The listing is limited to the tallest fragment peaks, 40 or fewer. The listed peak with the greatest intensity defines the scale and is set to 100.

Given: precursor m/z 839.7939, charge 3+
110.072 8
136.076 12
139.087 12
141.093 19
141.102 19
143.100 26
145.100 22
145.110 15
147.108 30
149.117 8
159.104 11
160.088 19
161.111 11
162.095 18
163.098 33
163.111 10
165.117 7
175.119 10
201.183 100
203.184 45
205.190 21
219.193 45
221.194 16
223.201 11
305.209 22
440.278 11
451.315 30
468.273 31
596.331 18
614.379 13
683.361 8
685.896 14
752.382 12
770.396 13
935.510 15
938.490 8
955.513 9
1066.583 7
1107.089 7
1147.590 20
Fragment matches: [(136.076, "imm(Y)"), (305.209, "intact tag"), (440.278, "a1"), (451.315, "y1"), (468.273, "b1"), (596.331, "b2"), (614.379, "y2"), (683.361, "b3"), (685.896, "b7^2"), (752.382, "b4-18"), (770.396, "b4"), (935.510, "y5"), (938.490, "b6"), (1147.590, "y7")]
Peptide candidates:
- [iTRAQ8plex]-YQSSPAK[iTRAQ8plex]PDSSFYK[iTRAQ8plex] | 0.99
Modified residues: an iTRAQ 8-plex tag on the N-terminus, an iTRAQ 8-plex tag on K7 and an iTRAQ 8-plex tag on K14; Precursor mass error: -3.2 ppm; Backbone bonds with an ion: 9 of 13; Protein's organism: Homo sapiens; Precursor neutral mass: 2516.360 Da; Residues the ladder does not order: P5-A6, P8-D9, S10-F12

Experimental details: Sample source (organism): Homo sapiens. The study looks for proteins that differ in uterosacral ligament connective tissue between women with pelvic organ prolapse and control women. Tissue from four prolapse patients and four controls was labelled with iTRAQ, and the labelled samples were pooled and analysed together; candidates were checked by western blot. Sample details: material: uterosacral ligament connective tissue. The sample was digested using trypsin. Instrument for these spectra: Q Exactive.